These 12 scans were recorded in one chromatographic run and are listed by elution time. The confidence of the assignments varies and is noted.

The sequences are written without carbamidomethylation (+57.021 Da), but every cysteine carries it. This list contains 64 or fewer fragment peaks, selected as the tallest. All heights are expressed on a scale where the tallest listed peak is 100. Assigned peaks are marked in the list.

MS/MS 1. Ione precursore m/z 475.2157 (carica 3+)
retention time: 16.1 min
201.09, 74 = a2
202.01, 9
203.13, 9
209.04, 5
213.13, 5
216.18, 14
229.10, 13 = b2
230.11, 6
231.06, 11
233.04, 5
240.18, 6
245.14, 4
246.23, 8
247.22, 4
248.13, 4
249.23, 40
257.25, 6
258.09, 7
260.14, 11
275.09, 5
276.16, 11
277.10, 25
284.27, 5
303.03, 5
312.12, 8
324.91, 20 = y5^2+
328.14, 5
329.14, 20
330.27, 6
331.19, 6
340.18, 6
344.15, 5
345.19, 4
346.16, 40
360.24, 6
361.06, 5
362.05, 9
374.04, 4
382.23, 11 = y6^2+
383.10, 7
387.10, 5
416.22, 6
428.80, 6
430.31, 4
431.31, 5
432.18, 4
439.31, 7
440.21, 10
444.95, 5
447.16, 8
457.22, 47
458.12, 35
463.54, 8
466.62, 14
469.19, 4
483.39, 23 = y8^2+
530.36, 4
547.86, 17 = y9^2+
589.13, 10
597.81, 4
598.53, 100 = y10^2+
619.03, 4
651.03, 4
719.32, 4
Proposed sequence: DITESDDTSERR
Assignment confidence: 0.99
Bond coverage: 5 of 11
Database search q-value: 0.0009
Taxon: Bacillus subtilis

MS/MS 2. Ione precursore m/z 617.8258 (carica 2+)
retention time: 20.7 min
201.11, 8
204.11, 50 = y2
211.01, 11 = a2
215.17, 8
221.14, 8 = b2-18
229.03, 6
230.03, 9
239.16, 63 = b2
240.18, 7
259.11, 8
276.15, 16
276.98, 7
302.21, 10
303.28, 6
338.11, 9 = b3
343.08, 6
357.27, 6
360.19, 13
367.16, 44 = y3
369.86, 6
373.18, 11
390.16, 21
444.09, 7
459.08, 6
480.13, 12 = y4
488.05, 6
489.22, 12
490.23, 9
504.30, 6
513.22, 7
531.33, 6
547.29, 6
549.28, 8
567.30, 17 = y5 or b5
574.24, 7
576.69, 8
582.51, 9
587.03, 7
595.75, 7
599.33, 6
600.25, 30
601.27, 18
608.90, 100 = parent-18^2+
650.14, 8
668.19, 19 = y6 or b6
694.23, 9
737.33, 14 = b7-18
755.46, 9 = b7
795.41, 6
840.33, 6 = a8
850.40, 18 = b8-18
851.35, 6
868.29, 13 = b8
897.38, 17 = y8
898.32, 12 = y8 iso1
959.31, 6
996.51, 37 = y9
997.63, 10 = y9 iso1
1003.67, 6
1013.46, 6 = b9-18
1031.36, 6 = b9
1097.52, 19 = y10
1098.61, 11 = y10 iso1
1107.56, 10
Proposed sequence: HTVTQTSLYGK
Assignment confidence: 0.99
Bond coverage: 6 of 10
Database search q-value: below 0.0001
Taxon: Bacillus subtilis

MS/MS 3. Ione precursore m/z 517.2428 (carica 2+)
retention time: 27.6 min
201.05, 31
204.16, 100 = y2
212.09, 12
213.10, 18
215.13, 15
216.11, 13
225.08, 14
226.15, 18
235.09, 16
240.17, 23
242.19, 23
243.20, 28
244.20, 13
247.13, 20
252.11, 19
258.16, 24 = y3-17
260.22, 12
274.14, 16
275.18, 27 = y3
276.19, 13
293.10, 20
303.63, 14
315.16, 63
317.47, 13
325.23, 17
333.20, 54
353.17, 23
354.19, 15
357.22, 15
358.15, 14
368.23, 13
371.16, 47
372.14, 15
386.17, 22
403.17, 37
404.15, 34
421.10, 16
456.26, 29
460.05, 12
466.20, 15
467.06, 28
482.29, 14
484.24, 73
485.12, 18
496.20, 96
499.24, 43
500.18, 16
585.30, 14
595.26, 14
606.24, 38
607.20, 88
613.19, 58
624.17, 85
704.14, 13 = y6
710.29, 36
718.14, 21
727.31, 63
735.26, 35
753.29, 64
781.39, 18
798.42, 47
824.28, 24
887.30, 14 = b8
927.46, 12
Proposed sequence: TPMQWDAGK
Assignment confidence: 0.90
Bond coverage: 4 of 8
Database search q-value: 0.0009
Taxon: Bacillus subtilis

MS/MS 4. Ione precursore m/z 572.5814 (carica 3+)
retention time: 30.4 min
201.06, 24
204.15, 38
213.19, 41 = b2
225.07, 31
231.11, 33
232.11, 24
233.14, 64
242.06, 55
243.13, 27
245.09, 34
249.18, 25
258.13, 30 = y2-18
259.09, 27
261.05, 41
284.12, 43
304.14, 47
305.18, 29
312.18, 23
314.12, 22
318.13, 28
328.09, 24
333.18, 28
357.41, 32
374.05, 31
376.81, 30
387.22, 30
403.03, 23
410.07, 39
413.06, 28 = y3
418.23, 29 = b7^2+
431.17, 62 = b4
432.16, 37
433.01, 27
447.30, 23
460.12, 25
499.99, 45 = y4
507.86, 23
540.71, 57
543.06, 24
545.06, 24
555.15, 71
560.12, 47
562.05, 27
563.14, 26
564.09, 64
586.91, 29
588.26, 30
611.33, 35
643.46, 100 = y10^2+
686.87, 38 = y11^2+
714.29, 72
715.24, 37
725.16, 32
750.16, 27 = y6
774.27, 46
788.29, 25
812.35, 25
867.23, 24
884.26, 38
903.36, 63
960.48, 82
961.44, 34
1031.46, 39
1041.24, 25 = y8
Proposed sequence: IVMSPM[Oxidation]CMYSSHEK
Assignment confidence: 0.80
Next best: IVMSPMCM[Oxidation]YSSHEK (0.15)
Positional isomers that this scan does not fully resolve.
Taxon: Bacillus subtilis

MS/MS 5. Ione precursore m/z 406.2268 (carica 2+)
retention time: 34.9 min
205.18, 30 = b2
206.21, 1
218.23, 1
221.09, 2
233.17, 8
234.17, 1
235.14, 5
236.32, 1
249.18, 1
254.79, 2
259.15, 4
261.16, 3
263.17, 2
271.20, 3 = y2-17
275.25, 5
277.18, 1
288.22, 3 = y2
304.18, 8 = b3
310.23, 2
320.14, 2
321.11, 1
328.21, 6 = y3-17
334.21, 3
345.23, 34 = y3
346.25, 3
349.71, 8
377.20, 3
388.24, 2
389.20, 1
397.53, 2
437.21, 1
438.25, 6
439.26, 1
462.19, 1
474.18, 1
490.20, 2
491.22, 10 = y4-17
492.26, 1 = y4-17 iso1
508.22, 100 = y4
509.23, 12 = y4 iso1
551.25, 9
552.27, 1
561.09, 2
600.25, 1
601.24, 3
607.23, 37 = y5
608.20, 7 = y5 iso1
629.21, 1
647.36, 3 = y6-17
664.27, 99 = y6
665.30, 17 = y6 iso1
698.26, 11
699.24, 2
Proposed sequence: FGVYGIR
Assignment confidence: 0.99
Bond coverage: 5 of 6
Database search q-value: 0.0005
Taxon: Bacillus subtilis

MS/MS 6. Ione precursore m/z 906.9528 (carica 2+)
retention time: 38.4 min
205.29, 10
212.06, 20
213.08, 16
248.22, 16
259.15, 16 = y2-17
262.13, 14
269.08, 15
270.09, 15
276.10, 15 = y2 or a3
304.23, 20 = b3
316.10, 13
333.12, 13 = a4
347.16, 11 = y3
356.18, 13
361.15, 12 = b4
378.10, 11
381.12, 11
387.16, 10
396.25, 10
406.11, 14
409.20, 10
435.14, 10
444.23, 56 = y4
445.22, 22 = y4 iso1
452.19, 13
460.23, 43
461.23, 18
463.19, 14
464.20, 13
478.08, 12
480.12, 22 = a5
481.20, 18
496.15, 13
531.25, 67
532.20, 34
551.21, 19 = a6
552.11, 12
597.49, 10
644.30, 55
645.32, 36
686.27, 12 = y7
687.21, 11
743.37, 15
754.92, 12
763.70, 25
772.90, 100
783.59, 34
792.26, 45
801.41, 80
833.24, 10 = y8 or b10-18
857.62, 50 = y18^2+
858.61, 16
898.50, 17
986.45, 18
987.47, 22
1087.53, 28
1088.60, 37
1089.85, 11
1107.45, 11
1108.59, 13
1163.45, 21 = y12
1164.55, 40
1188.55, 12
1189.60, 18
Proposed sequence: VGFGFAAGGSEFGGKPAEK
Assignment confidence: 0.99
Bond coverage: 7 of 18
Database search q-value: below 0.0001
Taxon: Bacillus subtilis

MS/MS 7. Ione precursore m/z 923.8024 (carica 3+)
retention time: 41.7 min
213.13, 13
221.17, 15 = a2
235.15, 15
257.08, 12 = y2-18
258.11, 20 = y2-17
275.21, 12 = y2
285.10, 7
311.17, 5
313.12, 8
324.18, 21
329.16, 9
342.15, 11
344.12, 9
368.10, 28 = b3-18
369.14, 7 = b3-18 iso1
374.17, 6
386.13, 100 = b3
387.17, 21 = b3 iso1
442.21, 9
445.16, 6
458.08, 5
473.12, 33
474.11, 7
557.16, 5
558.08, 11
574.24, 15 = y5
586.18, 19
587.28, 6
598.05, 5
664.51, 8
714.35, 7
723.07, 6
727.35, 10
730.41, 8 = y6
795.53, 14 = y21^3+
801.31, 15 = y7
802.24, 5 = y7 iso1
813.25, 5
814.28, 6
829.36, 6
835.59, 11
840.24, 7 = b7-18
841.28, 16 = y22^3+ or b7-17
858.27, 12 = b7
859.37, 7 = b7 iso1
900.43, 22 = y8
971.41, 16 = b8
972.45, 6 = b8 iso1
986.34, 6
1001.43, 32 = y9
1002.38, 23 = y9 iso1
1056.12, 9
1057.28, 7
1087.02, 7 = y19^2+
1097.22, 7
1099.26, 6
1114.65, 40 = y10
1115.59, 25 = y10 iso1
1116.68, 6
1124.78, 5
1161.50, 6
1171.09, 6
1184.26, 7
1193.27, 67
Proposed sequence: TFHPDMEIKVEDNVLTVARPSDQK
Assignment confidence: 0.99
Bond coverage: 11 of 23
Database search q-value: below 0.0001
Taxon: Bacillus subtilis

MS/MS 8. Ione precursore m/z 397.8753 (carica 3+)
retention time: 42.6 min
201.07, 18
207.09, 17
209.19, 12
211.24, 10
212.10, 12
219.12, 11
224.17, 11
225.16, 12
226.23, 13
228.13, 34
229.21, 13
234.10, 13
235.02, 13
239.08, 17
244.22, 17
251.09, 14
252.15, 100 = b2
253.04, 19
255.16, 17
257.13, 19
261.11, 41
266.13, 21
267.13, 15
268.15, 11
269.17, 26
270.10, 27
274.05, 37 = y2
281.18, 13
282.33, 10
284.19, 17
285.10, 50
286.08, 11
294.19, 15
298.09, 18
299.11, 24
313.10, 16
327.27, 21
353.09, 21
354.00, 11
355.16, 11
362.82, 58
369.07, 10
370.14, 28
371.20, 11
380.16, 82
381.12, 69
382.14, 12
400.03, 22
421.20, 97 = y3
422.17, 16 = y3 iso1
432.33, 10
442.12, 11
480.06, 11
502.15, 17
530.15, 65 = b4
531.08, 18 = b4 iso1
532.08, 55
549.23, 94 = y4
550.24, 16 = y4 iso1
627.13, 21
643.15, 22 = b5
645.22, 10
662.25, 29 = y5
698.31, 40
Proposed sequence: HNFMLQFVR
Assignment confidence: 0.98
Bond coverage: 5 of 8
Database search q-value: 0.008
Taxon: Bacillus subtilis

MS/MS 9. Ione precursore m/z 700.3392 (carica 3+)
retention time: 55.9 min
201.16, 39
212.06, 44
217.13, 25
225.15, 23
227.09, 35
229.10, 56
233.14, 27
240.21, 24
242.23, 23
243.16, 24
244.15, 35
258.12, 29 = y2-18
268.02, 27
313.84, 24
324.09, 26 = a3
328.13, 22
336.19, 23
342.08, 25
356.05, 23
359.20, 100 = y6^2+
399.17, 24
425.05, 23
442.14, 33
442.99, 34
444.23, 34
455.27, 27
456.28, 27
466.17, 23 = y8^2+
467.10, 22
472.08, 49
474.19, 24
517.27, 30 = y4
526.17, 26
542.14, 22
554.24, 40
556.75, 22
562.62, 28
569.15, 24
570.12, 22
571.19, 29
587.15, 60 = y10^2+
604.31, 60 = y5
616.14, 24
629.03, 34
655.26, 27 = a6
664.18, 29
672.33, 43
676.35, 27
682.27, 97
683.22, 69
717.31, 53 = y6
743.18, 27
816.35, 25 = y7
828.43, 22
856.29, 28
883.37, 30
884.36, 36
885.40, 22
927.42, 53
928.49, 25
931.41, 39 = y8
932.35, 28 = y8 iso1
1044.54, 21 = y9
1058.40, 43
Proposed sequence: MGYPSFNEELDVLSLQEK
Assignment confidence: 0.90
Bond coverage: 7 of 17
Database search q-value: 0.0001
Taxon: Bacillus subtilis

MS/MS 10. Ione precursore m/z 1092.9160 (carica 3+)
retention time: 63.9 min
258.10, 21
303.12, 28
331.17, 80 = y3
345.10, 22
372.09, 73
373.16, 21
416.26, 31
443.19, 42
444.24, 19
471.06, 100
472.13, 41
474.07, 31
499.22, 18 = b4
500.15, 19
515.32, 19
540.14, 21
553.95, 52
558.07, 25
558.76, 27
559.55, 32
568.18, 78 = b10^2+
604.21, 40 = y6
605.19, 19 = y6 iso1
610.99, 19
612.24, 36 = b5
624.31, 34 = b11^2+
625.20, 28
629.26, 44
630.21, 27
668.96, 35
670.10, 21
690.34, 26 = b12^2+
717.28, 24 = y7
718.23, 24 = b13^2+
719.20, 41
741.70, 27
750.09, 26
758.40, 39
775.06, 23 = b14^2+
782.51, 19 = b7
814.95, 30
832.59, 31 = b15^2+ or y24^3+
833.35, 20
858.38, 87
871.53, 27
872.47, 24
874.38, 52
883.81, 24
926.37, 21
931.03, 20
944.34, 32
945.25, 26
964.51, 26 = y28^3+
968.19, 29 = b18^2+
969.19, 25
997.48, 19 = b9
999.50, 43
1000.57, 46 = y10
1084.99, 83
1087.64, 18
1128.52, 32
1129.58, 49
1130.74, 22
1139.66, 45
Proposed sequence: DRNIIGLQSHLMGLDTLGLNDVLAITGDPSK
Assignment confidence: 0.99
Bond coverage: 15 of 30
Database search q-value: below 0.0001
Taxon: Bacillus subtilis

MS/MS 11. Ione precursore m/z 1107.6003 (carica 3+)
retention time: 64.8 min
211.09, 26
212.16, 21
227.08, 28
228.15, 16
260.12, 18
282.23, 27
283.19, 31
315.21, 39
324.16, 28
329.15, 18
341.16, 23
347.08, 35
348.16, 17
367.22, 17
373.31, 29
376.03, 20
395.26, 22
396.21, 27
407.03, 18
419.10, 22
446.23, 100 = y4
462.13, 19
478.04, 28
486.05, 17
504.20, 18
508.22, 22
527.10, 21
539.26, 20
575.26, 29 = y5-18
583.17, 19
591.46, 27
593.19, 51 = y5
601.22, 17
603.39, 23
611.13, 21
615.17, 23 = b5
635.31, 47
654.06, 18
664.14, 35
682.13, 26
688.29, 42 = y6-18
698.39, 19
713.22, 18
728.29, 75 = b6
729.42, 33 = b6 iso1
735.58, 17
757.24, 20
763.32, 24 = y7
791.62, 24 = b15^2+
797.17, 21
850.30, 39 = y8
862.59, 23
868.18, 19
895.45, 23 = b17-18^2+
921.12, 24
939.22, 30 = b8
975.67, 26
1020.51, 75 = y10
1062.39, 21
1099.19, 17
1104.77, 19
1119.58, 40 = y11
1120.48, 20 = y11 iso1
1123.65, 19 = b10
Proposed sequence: KQQVMLPNAIQSDAGPEPIAIVGISGIFPMAK
Assignment confidence: 0.90
Bond coverage: 11 of 31
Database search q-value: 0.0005
Taxon: Bacillus subtilis

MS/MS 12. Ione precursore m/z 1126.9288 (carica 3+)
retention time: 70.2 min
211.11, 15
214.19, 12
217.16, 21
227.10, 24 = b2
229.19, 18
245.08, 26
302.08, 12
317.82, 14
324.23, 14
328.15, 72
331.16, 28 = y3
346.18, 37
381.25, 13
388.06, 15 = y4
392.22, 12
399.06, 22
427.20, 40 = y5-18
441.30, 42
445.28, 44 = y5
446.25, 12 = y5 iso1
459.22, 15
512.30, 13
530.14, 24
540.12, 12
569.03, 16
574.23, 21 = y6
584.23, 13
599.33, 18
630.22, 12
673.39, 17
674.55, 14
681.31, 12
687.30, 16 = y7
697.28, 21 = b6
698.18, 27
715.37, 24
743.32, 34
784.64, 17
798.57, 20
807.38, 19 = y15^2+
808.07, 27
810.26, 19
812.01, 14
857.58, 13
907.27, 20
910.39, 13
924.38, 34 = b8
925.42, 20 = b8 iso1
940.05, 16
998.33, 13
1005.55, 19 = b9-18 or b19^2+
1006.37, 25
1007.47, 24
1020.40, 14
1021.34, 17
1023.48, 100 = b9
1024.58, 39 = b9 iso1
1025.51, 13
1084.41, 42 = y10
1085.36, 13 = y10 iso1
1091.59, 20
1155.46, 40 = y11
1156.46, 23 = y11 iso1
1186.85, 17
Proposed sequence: LLVNEQLNVPLIGFSGAPFTLASYM[Oxidation]IEGGPSK
Assignment confidence: 0.90
Bond coverage: 12 of 31
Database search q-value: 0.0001
Taxon: Bacillus subtilis

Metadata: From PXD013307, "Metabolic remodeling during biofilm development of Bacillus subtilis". Sample species: Bacillus subtilis subsp. subtilis NCIB 3610 = ATCC 6051 = DSM 10. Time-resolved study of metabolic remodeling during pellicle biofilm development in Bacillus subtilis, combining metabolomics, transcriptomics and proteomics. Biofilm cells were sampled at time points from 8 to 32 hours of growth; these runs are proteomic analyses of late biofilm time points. Recorded for this sample: strain: NCIB 3610; material: pellicle biofilm cells; time: 32 h. Proteins were proteolysed with trypsin. Fragmentation type: HCD. Fragment masses are of low resolution, good to about 0.5 m/z.